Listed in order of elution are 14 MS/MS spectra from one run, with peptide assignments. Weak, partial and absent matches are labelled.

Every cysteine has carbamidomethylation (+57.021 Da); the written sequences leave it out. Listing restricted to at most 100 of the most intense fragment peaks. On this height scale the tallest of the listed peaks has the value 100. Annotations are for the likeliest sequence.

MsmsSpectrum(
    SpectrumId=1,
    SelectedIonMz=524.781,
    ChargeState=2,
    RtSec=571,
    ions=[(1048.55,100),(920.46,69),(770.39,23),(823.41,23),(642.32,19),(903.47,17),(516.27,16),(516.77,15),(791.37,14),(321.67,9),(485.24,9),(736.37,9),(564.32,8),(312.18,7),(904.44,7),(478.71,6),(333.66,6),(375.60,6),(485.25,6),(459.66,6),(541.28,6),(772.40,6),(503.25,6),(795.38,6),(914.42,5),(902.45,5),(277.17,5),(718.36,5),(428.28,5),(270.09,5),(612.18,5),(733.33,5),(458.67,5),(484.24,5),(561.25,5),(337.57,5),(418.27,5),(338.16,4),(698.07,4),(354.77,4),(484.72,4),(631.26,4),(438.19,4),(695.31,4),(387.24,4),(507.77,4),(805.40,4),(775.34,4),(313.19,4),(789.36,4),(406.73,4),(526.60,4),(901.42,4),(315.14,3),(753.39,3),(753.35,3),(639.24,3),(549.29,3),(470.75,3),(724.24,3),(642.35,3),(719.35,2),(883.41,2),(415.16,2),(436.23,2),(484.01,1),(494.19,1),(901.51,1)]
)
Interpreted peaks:
| m/z | ion |
|---|---|
| 564.32 | y4 |
| 736.37 | y6 +GD |
| 823.41 | y7 +S |
| 920.46 | y8 +P |
| 313.19 | b3 +KPS |
| 485.24 | b5 +GD |
| 902.45 | b8 +FNR |
| 718.36 | y6-H2O |
| 719.35 | y6-NH3 |
| 805.40 | y7-H2O |
| 516.27 | prec-NH3^2+ |
| 1048.55 | prec |
Peptide call: KPSGDFNRK - 0.99

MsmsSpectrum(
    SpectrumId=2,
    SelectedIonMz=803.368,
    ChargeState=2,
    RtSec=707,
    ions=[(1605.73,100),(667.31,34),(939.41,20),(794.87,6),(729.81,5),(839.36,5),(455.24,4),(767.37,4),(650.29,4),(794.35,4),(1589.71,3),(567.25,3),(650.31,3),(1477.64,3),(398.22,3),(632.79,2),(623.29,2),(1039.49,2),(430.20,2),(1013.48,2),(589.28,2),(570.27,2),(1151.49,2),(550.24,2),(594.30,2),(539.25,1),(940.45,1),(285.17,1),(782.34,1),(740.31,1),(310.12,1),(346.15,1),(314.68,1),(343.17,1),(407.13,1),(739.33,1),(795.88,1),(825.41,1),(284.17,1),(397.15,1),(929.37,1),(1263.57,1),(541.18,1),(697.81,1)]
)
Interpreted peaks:
| m/z | ion |
|---|---|
| 839.36 | y6 |
| 767.37 | b8 |
| 794.35 | prec-H2O^2+ |
| 794.87 | prec-NH3^2+ |
| 1605.73 | prec |
Peptide call: HSLGDVTGAYWDER - 0.60

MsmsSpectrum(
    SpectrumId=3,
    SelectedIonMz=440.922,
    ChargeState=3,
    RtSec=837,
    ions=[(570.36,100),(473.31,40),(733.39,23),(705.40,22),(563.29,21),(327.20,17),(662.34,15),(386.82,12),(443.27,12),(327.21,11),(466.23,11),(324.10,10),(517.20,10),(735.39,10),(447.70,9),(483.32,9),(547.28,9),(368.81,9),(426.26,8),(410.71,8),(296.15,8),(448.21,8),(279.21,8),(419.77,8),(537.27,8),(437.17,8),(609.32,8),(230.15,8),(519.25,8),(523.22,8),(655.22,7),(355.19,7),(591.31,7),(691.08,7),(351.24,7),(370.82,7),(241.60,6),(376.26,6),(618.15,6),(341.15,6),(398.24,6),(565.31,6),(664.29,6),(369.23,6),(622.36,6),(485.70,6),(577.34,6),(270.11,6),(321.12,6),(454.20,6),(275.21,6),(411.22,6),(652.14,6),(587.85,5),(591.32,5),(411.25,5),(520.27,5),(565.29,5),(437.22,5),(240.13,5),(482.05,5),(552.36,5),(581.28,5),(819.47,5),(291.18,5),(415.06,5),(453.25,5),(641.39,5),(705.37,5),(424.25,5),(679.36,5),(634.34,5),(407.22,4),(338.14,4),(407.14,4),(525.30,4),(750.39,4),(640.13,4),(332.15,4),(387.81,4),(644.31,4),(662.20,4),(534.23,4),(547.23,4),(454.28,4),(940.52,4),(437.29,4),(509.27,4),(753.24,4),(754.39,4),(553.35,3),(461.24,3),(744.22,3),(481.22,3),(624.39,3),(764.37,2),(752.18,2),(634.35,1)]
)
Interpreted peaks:
| m/z | ion |
|---|---|
| 275.21 | y2 +KK |
| 376.26 | y3 +T |
| 473.31 | y4 +P |
| 570.36 | y5 +P |
| 641.39 | y6 +A |
| 552.36 | y5-H2O |
| 587.85 | y11-NH3^2+ |
| 338.14 | b3-H2O |
| 466.23 | b4-H2O |
| 563.29 | b5-H2O |
| 662.34 | b6-H2O |
| 733.39 | b7-H2O |
| 622.36 | internal-PEKPVA |
Peptide call: EPEKPVAPPTKK - 0.90

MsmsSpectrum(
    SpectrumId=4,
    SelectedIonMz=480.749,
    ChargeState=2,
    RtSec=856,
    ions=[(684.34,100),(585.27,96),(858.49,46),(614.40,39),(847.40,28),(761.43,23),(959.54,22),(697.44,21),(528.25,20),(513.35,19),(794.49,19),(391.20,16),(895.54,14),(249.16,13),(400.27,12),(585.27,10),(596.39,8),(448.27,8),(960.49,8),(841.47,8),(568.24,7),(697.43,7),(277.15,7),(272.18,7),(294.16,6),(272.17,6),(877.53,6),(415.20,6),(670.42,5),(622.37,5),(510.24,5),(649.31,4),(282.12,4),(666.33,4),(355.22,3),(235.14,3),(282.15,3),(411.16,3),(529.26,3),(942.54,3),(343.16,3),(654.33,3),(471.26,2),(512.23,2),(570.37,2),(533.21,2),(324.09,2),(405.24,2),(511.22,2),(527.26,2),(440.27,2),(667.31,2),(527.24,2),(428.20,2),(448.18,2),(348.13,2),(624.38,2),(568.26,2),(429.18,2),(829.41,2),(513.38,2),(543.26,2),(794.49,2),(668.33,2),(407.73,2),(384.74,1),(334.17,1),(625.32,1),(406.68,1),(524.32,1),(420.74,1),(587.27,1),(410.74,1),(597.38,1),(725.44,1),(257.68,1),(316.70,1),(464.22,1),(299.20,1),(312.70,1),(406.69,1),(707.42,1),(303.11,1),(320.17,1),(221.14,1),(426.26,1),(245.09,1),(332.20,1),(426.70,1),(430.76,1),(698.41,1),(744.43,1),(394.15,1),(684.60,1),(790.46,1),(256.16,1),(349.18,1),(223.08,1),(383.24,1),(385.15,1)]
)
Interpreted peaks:
| m/z | ion |
|---|---|
| 391.20 | y3 +SER |
| 528.25 | y4 +H |
| 585.27 | y5 +G |
| 684.34 | y6 +V |
| 847.40 | y7 +Y |
| 277.15 | b2 +LY |
| 510.24 | y4-H2O |
| 511.22 | y4-NH3 |
| 568.24 | y5-NH3 |
| 666.33 | y6-H2O |
| 667.31 | y6-NH3 |
| 415.20 | y7-H2O^2+ |
| 320.17 | b6-H2O^2+ |
| 249.16 | a2 |
| 960.49 | prec |
| 282.12 | internal-GHS |
| 294.16 | internal-VGH |
| 411.16 | internal-GHSE |
Peptide call: LYVGHSER - 0.99
Probably co-isolated: TPM[+15.9949]TLKPR (2+, m/z 480.27): y2 272.17, y3 400.27, y4 513.35, y5 614.40, y6 761.43, y7 858.49

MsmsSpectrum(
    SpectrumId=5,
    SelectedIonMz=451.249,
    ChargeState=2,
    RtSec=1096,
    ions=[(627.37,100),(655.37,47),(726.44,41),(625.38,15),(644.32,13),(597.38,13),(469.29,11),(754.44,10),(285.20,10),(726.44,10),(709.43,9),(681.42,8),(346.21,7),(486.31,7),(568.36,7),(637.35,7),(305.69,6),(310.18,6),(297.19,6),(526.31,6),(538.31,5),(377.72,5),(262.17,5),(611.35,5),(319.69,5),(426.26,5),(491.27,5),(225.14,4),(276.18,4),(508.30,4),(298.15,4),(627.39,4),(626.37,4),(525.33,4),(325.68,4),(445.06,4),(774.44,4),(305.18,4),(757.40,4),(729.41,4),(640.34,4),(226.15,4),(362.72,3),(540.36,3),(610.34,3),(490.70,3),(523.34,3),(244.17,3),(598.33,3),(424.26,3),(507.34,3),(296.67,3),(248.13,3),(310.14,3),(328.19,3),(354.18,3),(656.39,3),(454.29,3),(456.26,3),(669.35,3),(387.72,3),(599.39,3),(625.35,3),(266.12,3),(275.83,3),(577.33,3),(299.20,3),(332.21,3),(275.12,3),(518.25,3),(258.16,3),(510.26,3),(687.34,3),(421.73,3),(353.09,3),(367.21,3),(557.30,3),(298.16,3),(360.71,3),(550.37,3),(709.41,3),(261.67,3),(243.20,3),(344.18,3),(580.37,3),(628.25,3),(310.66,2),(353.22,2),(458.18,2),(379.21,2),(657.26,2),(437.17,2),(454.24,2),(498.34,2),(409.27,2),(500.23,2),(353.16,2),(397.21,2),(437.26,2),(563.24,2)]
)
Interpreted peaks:
| m/z | ion |
|---|---|
| 285.20 | b2 +RK |
| 469.29 | b4 +PS |
| 655.37 | b5 +W |
| 328.19 | b5^2+ |
| 754.44 | b6 +V |
| 377.72 | b6^2+ |
| 637.35 | b5-H2O |
| 627.37 | a5 |
| 726.44 | a6 |
Peptide call: RKPSWVE - 0.70

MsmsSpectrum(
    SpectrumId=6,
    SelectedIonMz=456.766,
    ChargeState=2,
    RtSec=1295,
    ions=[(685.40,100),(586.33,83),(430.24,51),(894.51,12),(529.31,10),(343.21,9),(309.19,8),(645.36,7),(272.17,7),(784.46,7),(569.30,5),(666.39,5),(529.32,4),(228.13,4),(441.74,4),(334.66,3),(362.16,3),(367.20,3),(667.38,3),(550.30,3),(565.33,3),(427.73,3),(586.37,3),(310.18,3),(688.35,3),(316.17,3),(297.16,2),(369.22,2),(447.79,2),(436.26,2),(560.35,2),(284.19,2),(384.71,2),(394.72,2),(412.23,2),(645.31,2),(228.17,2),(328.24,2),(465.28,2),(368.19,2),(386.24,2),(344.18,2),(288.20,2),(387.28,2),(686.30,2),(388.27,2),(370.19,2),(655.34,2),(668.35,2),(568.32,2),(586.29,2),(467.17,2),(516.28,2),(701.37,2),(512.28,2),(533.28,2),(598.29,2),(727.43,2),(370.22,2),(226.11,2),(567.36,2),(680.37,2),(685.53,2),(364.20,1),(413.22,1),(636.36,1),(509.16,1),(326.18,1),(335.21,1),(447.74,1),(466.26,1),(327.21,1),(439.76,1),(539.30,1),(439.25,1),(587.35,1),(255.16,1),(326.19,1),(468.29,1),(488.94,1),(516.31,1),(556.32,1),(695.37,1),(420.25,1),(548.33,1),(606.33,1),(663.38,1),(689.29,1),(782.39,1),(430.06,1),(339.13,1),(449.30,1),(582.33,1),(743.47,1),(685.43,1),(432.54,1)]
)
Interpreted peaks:
| m/z | ion |
|---|---|
| 272.17 | y2 +PR |
| 343.21 | y3 +A |
| 430.24 | y4 +S |
| 529.31 | y5 +V |
| 586.33 | y6 +G |
| 685.40 | y7 +V |
| 784.46 | y8 +V |
| 228.13 | b2 +QV |
| 326.18 | y3-NH3 |
| 412.23 | y4-H2O |
| 512.28 | y5-NH3 |
| 568.32 | y6-H2O |
| 569.30 | y6-NH3 |
| 667.38 | y7-H2O |
| 309.19 | b3-H2O |
| 310.18 | b3-NH3 |
| 367.20 | b4-NH3 |
| 465.28 | b5-H2O |
| 466.26 | b5-NH3 |
Peptide call: QVVGVSAPR - 0.99

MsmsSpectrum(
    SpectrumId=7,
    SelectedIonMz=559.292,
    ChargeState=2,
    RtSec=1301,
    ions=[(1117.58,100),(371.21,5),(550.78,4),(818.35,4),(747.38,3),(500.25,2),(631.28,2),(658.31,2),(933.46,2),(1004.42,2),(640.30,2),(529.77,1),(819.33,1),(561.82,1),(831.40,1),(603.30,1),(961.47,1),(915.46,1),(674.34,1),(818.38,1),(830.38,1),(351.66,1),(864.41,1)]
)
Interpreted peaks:
| m/z | ion |
|---|---|
| 747.38 | y6 |
| 961.47 | y8 +VD |
| 371.21 | b3 +RVD |
| 500.25 | b4 +E |
| 631.28 | b5 +M |
| 351.66 | b6^2+ +A |
| 830.38 | b7 +Q |
| 550.78 | prec-NH3^2+ |
| 1117.58 | prec |
Peptide call: RVDEMAQLR - 0.90

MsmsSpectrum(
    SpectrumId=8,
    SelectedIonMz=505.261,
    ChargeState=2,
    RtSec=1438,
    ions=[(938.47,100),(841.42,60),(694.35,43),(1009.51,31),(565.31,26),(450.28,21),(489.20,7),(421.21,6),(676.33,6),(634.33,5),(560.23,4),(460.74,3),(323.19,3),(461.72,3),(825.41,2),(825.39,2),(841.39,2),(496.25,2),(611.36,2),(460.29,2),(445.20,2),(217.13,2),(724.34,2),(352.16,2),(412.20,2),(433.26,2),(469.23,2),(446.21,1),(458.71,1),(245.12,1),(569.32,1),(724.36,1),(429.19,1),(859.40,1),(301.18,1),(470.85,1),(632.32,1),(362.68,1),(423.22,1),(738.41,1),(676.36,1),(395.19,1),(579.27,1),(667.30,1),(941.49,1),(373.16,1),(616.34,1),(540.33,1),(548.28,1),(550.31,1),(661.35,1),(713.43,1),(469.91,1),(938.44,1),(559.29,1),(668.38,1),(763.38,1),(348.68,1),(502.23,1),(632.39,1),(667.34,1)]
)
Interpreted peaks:
| m/z | ion |
|---|---|
| 450.28 | y3 +KFR |
| 565.31 | y4 +D |
| 694.35 | y5 +E |
| 841.42 | y6 +F |
| 421.21 | y6^2+ |
| 938.47 | y7 +P |
| 445.20 | b4 |
| 560.23 | b5 +D |
| 433.26 | y3-NH3 |
| 548.28 | y4-NH3 |
| 460.74 | y7-H2O^2+ |
| 496.25 | prec-H2O^2+ |
| 1009.51 | prec |
| 489.20 | internal-PFED |
Peptide call: APFEDKFR - 0.99

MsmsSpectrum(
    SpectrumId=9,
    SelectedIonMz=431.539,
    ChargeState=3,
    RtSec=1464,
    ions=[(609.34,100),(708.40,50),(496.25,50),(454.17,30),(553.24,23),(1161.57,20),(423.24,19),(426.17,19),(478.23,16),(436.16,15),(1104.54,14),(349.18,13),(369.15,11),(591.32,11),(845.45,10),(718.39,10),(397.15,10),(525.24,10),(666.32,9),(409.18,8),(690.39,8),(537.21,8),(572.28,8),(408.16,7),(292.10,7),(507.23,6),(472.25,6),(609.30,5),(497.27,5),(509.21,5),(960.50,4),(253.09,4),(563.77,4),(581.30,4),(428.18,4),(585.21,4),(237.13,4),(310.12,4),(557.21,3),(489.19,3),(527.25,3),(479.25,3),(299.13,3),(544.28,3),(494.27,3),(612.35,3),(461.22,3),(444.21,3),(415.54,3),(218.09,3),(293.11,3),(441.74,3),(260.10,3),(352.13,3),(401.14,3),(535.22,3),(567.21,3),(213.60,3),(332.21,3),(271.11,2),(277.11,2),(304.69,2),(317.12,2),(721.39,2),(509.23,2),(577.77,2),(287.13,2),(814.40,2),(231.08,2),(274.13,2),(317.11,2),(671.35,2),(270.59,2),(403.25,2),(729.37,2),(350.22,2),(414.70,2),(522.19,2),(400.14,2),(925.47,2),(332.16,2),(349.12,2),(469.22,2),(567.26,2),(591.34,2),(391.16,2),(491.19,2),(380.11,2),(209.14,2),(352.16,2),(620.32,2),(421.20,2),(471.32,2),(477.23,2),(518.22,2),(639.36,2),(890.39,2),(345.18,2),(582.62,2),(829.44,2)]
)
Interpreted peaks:
| m/z | ion |
|---|---|
| 349.18 | y3 +SSR |
| 496.25 | y4 +F |
| 609.34 | y5 +I |
| 708.40 | y6 +V |
| 423.24 | y7^2+ +H |
| 960.50 | y8 +D |
| 1104.54 | y10 +SG |
| 1161.57 | y11 +G |
| 585.21 | b6 |
| 293.11 | b6^2+ |
| 332.16 | y3-NH3 |
| 690.39 | y6-H2O |
| 572.28 | y11-H2O^2+ |
| 507.23 | b10-H2O^2+ |
| 253.09 | internal-DH |
| 310.12 | internal-GDH |
| 317.11 | internal-GSGD |
| 350.22 | internal-HVI |
| 352.16 | internal-DHV |
| 397.15 | internal-SGDH |
| 409.18 | internal-GDHV |
Peptide call: MGSGDHVIFSSR - 0.99

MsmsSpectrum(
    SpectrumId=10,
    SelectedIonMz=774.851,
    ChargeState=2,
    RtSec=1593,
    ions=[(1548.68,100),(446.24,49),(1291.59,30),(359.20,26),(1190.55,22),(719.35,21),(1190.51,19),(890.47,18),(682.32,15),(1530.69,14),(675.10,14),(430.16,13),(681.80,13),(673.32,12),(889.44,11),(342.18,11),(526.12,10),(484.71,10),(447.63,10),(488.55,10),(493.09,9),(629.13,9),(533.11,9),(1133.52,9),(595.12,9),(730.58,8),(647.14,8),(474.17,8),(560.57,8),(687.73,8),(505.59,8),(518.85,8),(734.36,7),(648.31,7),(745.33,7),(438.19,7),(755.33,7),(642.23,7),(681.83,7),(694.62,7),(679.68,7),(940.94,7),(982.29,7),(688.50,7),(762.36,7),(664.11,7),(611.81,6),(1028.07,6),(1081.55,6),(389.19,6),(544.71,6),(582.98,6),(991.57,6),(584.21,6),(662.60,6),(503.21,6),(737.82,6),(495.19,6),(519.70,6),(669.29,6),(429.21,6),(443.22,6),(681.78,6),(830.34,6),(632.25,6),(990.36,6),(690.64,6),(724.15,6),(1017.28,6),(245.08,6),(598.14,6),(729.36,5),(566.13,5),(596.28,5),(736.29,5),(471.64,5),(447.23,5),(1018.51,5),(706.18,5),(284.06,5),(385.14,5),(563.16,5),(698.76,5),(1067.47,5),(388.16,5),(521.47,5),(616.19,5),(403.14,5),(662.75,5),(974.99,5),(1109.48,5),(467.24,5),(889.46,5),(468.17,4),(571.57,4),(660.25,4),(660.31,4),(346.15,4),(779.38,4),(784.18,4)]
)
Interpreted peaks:
| m/z | ion |
|---|---|
| 359.20 | y3 +PSR |
| 446.24 | y4 +S |
| 719.35 | y6 +CI |
| 889.46 | y8 +IG |
| 1018.51 | y9 +E |
| 1133.52 | y10 +D |
| 1190.55 | y11 +G |
| 1291.59 | y12 +T |
| 681.83 | y13^2+ +A |
| 660.25 | b7 |
| 830.34 | b9 +IG |
| 1190.51 | b12 +CIS |
| 342.18 | y3-NH3 |
| 429.21 | y4-NH3 |
| 673.32 | y13-NH3^2+ |
| 737.82 | y14-NH3^2+ |
| 642.23 | b7-H2O |
| 755.33 | b8-H2O |
| 632.25 | a7 |
| 403.14 | internal-TGDE |
Peptide call: GEATGDEIGCISPSR - 0.99

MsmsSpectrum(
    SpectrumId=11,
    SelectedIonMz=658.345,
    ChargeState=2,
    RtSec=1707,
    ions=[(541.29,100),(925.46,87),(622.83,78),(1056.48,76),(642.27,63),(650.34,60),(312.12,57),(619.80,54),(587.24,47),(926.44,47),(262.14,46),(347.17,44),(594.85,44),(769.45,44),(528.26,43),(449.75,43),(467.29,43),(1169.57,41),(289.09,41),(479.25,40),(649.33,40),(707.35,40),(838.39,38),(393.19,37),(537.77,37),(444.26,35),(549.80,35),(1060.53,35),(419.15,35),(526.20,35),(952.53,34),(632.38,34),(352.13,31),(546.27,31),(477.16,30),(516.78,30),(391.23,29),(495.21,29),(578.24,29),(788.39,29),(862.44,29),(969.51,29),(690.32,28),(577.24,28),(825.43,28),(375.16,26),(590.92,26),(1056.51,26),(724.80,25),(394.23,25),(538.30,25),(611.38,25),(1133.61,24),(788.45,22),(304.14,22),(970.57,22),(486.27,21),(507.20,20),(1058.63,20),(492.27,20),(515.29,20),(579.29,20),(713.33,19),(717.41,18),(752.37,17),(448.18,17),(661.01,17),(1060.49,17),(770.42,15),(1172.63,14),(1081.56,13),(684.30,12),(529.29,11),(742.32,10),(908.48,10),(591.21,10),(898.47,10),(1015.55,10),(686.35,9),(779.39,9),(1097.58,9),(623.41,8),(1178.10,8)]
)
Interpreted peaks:
| m/z | ion |
|---|---|
| 391.23 | y3 +MLK |
| 632.38 | y6 +GAI |
| 769.45 | y7 +H |
| 898.47 | y8 +E |
| 449.75 | y8^2+ |
| 969.51 | y9 +A |
| 1097.58 | y10 +Q |
| 622.83 | y11^2+ +F |
| 347.17 | b3 +AFQ |
| 684.30 | b6 +AEH |
| 925.46 | b9 +GAI |
| 1056.48 | b10 +M |
| 1169.57 | b11 +L |
| 649.33 | prec-H2O^2+ |
Peptide call: AFQAEHGAIMLK - 0.99

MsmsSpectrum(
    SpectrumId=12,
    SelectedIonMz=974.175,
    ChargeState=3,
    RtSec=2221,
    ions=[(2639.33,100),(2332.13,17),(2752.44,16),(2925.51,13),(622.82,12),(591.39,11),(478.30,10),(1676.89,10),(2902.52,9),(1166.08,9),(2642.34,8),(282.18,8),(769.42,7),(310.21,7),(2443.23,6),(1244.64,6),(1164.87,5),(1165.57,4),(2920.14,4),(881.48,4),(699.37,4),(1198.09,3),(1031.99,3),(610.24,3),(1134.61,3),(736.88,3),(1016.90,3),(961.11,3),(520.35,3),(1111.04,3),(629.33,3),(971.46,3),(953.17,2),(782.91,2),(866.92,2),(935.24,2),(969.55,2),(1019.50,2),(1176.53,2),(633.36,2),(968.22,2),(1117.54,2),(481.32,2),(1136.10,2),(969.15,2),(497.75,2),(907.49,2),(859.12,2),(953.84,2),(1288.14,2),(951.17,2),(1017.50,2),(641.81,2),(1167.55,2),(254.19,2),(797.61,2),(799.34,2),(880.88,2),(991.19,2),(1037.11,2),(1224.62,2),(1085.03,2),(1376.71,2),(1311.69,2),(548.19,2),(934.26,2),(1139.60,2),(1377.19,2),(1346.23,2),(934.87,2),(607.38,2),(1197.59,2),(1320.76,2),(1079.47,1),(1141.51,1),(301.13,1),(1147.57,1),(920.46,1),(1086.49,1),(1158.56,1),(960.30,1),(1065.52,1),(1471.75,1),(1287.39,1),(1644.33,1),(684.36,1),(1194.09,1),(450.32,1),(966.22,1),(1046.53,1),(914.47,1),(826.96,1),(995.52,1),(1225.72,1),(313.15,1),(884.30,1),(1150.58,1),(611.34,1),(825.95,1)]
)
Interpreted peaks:
| m/z | ion |
|---|---|
| 769.42 | y7 |
| 1046.53 | y9 +NY |
| 1147.57 | y10 +T |
| 1244.64 | y11 +P |
| 622.82 | y11^2+ |
| 1471.75 | y14 +GGI |
| 866.92 | y16^2+ +NM[+15.9949] |
| 1165.57 | y21^2+ |
| 2443.23 | y22 +L |
| 2639.33 | y24 +PV |
| 2752.44 | y25 +I |
| 1376.71 | y25^2+ |
| 282.18 | b3 +API |
| 478.30 | b5 +PV |
| 591.39 | b6 +L |
| 1676.89 | b16 |
| 914.47 | y8-H2O |
| 699.37 | y13-NH3^2+ |
| 254.19 | a3 |
| 301.13 | internal-HY |
| 310.21 | internal-IPV |
| 313.15 | internal-PTN |
| 607.38 | internal-PVLPTV |
| 1166.08 | y21^2+ 13C |
Peptide call: APIPVLPTVHYNM[+15.9949]GGIPTNYHGEVVTK - 0.90

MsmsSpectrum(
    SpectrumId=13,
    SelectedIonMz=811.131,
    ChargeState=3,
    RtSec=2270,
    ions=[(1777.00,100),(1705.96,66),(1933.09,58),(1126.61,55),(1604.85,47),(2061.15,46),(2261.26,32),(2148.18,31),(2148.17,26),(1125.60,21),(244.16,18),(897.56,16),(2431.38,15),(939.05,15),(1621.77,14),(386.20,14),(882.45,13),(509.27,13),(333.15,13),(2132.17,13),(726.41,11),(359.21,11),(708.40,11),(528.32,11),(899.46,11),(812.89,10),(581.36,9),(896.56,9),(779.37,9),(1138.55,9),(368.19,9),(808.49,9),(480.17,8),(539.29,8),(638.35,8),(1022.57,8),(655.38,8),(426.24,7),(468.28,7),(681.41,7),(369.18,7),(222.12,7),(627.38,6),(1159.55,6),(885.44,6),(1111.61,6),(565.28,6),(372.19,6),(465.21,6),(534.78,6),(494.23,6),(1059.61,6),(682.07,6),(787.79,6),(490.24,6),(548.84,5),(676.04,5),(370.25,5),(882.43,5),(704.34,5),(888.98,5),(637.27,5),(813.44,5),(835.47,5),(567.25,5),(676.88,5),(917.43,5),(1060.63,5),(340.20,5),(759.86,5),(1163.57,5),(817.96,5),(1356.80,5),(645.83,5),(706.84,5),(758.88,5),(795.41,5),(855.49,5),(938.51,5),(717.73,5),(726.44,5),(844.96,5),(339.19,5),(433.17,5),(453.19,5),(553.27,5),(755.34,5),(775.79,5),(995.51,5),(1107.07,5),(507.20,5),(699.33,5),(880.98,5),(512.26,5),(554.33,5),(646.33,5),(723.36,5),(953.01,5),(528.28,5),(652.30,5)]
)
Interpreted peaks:
| m/z | ion |
|---|---|
| 1125.60 | y10 |
| 1705.96 | y16 |
| 1777.00 | y17 +A |
| 1933.09 | y19 +GV |
| 2061.15 | y20 +Q |
| 2148.18 | y21 +S |
| 2261.26 | y22 +L |
| 655.38 | b7 |
| 726.41 | b8 +A |
| 844.96 | y16-NH3^2+ |
| 1022.57 | y20-NH3^2+ |
| 638.35 | b7-NH3 |
| 708.40 | b8-H2O |
| 627.38 | a7 |
| 2431.38 | prec |
| 372.19 | internal-SQGV |
| 386.20 | internal-LSQG |
| 468.28 | internal-PSGIL |
| 581.36 | internal-PSGILI |
Peptide call: AVLSQGVAPSGILIPQTAVNRDPK - 0.90

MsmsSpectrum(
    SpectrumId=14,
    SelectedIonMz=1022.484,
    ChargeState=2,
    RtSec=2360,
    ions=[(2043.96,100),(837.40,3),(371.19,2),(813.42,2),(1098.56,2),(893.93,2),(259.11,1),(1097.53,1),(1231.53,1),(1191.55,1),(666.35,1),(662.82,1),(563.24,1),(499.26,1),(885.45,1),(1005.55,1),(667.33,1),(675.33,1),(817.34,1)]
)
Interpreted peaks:
| m/z | ion |
|---|---|
| 666.35 | y5 |
| 813.42 | y6 +F |
| 837.40 | y13^2+ |
| 371.19 | b3 +LQE |
| 499.26 | b4 +Q |
| 1231.53 | b10 |
| 2043.96 | prec |
Peptide call: LQEQGFEDFHFYTLNR - 0.90

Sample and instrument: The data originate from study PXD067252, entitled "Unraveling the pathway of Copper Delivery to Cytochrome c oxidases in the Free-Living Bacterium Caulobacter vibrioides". Sample organism: Caulobacter vibrioides NA1000. Sample details: strain: NA1000; material: whole cells. Protein cleavage by trypsin. Spectra from timsTOF Pro.